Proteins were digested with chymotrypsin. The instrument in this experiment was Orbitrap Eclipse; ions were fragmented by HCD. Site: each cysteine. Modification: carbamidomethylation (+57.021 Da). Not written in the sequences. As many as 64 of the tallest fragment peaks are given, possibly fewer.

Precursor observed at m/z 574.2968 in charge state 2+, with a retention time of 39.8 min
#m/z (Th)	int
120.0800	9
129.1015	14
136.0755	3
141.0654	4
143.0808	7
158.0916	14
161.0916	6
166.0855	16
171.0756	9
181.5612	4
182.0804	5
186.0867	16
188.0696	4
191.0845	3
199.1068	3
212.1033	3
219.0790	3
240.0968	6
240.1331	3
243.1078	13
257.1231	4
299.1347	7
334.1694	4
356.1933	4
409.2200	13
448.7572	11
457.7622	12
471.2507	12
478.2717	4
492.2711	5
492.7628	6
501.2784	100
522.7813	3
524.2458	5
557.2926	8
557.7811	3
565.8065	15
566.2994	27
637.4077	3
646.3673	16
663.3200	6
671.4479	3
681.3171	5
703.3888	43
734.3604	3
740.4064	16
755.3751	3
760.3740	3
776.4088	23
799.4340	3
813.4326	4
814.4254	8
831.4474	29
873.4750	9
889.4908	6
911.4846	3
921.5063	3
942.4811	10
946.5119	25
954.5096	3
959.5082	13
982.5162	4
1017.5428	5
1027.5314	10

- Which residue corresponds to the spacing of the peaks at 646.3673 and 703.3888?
  Gap 57.0215: glycine (G), residue mass 57.0215.

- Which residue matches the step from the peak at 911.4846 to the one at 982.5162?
  The gap comes to 71.0316. The residue that fits is alanine (A), residue mass 71.0371.

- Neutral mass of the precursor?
  1146.579 Da, calculated as (m/z − 1.00728) × 2.

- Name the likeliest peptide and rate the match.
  {"STQQGPRVGAF": "very high"}

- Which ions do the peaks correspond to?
  703.3888  y7
831.4474  y8
646.3673  y6
166.0855  y1
959.5082  y9
942.4811  y9-NH3
120.0800  Imm-F
171.0756  b2-H2O
814.4254  y8-NH3
299.1347  b3-H2O
161.0916  a2
982.5162  b10
954.5096  a10
755.3751  b7
911.4846  b9

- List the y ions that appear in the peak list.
  y1, y6, y7, y8 and y9.

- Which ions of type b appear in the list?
  b7, b9 and b10.

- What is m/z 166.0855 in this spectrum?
  Assignment for m/z 166.0855: y1, i.e. the last residue (F), charge 1+.

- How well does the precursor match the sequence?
  The error is +0.8 ppm, given a calculated m/z of 574.2964.